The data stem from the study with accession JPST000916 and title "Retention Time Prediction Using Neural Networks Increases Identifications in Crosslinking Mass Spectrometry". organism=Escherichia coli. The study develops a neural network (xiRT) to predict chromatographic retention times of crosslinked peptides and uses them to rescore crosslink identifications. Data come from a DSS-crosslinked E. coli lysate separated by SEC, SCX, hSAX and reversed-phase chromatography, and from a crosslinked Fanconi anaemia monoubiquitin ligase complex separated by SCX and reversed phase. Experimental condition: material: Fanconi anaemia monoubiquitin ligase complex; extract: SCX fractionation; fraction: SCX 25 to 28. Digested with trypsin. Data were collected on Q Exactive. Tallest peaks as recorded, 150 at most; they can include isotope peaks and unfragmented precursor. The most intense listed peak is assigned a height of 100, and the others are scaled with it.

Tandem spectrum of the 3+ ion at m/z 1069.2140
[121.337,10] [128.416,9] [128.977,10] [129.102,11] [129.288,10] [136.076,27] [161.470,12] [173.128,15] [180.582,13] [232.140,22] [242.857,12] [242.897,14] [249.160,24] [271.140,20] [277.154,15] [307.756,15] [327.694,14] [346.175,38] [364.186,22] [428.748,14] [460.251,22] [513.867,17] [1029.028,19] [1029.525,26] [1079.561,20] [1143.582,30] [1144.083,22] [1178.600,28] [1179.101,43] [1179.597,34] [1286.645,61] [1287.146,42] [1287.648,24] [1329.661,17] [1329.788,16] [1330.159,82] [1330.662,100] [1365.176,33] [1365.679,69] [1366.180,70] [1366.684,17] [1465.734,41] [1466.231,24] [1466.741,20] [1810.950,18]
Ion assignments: 136.08 = Imm-Y, 232.14 = y2, 249.16 = a2, 277.15 = b2, 346.18 = b3-H2O, 364.19 = b3, 460.25 = y4, 1178.60 = y21^2, 1179.10 = y21^2+i, 1179.60 = y21^2+2i, 1329.66 = y24^2, 1365.18 = y25^2, 1365.68 = y25^2+i, 1366.18 = y25^2+2i, 1366.68 = y25^2+3i
Peptide call: LYSIASSQAEVENEVHVTVGVVRYDVEGR
Reliability: 90%
Modifications: none; Explained intensity: 39%; Backbone bonds with an ion: 7 of 28; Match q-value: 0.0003; Protein's organism: Escherichia coli; Order not fixed by the main ion series: L1-Y2, S6-Q8, A9-D25, V26-E27, G28-R29